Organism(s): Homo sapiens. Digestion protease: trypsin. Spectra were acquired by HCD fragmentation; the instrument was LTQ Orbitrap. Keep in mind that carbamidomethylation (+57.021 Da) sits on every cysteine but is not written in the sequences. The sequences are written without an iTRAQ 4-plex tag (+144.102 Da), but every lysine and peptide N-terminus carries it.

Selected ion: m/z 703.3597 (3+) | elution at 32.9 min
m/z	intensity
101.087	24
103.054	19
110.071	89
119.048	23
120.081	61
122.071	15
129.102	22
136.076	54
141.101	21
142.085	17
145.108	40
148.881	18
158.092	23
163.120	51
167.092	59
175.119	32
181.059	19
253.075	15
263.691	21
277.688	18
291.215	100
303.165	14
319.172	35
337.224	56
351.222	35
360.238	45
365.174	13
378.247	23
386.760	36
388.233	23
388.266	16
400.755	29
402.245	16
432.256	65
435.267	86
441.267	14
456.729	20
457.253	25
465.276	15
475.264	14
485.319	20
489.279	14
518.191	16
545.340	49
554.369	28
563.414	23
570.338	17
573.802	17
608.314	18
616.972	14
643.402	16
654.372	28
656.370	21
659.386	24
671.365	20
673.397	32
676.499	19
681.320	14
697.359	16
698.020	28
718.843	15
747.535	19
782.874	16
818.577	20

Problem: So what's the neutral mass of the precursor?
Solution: A neutral mass of 2107.057 Da follows from (m/z − 1.00728) × 3.

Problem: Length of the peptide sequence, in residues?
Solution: Its length is 15 residues.

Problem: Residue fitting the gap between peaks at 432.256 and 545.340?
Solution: The gap equals 113.084 and corresponds to leucine or isoleucine (L/I), which has a residue mass of 113.084.

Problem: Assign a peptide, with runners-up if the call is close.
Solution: KHFVCEGCEQLLSGR (near certain)

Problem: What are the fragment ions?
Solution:
175.119	y1
319.172	y3
432.256	y4
545.340	y5
673.397	y6
554.369	b2
277.688	b2++
351.222	b3++
400.755	b4++
573.802	b7++
158.092	y1-NH3
656.370	y6-NH3
697.359	precursor-H2O+++
110.071	imm. H
120.081	imm. F
145.108	cleaved tag

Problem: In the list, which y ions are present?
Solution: y1, y3, y4, y5 and y6.

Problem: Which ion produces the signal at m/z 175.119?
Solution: m/z 175.119 corresponds to y1, i.e. the last residue (R), charge 1+.